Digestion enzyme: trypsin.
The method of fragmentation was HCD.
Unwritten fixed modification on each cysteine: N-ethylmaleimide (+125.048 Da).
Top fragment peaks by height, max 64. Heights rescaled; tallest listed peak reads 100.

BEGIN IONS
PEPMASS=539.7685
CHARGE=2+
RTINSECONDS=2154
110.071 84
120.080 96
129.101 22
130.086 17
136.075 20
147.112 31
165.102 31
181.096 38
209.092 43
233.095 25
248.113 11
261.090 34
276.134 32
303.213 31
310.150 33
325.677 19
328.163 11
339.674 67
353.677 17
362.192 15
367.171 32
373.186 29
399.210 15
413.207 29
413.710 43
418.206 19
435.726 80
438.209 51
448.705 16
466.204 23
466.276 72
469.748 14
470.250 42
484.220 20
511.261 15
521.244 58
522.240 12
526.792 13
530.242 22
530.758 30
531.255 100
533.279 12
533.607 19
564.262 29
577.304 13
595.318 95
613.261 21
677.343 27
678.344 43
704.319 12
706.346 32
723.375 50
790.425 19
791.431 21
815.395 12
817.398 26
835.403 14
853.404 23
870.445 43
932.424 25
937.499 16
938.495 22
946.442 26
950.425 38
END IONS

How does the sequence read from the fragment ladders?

Converting the precursor at m/z 539.7685 (2+) to neutral mass gives 1077.522 Da.

The y-ion series, read from the C-terminus, with a start of 19.018 (water plus a proton):
y1 147.112: +128.094 = K
y2 303.213: +156.101 = R
y3 466.276: +163.063 = Y
y4 595.318: +129.042 = E
y5 723.375: +128.057 = Q
y6 870.445: +147.070 = F
Delta (MH+ - last y): 208.08 = a gap (could be A + H, in either order)

The b ions, taken from the N-terminus, build up from a proton (1.007):
b2 209.092: +208.085 = a gap (could be A + H, in either order)
b4 484.220: +275.128 = a gap (could be F + Q, or K + M(+15.99), in either order)
b5 613.261: +129.041 = E
b7 932.424: +319.163 = a gap (could be R + Y, in either order)
MH+ minus water minus the last b ion: 128.10 = K

Combined: <gap 208.085>FQEYRK. These steps give only the mass of each gap.

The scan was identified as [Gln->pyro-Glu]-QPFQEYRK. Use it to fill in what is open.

208.085 Da is [Gln->pyro-Glu]-QP, whose residues add up to 208.085.
The peptide's calculated mass is 1077.524 Da.

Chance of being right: 0.99
Peak identities: parent-NH3^2 = 531.26 | F immonium = 120.08 | y4 = 595.32 | y6^2 = 435.73 | y3 = 466.28 | y5 = 723.38 | y6 = 870.45 | b2 = 209.09 | a2 = 181.10 | int FQ = 276.13 | y5-NH3 = 706.35 | y1 = 147.11 | y2 = 303.21 | parent-H2O^2 = 530.76 | int PFQ = 373.19 | b7 = 932.42 | b4-H2O = 466.20 | y1-H2O = 129.10 | b5 = 613.26 | Y immonium = 136.08 | b4 = 484.22 | y5-NH3^2 = 353.68 | y1-NH3 = 130.09 | y5^2 = 362.19 | y4-H2O = 577.30 | a3 = 328.16
Looks chimeric with: RQNAAHFLLSTNDK, charge 3, m/z 538.95; its peaks: b3 = 399.21 | b4 = 470.25 | y5 = 564.26 | y6 = 677.34 | b6 = 678.34 | y7 = 790.43 | y8 = 937.50 | b8 = 938.50